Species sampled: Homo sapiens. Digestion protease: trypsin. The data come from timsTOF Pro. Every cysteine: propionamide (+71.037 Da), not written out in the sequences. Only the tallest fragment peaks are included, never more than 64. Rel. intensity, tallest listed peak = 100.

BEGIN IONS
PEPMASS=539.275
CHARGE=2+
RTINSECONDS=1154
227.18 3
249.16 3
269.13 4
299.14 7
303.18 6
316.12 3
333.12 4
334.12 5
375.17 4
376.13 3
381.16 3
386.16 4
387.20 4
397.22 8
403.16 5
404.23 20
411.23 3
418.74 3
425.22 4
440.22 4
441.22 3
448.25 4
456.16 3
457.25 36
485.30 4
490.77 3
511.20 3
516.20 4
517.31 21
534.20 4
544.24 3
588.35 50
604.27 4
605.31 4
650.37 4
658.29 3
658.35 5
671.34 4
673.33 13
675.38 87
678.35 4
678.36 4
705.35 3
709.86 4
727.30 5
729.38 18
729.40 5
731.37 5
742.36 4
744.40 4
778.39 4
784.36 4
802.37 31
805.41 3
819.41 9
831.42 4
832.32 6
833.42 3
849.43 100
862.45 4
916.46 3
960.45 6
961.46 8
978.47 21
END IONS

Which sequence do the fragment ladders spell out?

The precursor sits at m/z 539.275 with charge 2+, so the neutral mass is 1076.535 Da.

y fragments, read from the C-terminus, starting with one water and one proton (19.018):
y2 303.18: +284.16 = a mass that would fit Q + R
y3 404.23: +101.05 = T
y4 517.31: +113.08 = L/I
y5 588.35: +71.04 = A
y6 675.38: +87.03 = S
y7 849.43: +174.05 = C(+71.04)
y8 978.47: +129.04 = E
How far from the last y ion to MH+? 99.07 = V

What the steps support is VECSALT(284.16 Da); they leave the rest open. I and L are not distinguished.

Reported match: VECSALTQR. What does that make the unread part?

QR accounts for the 284.16 gap (calc. 284.160).
The whole peptide comes to 1076.528 Da, against 1076.535 measured.

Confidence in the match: almost certain
Fragment ions:
849.43,y7
675.38,y6
588.35,y5
517.31,y4
978.47,y8
404.23,y3
960.45,y8-H2O
303.18,y2
658.35,y6-NH3
403.16,b3
333.12,CSA internal
375.17,a3
387.20,y3-NH3
831.42,y7-H2O
425.22,y7 2+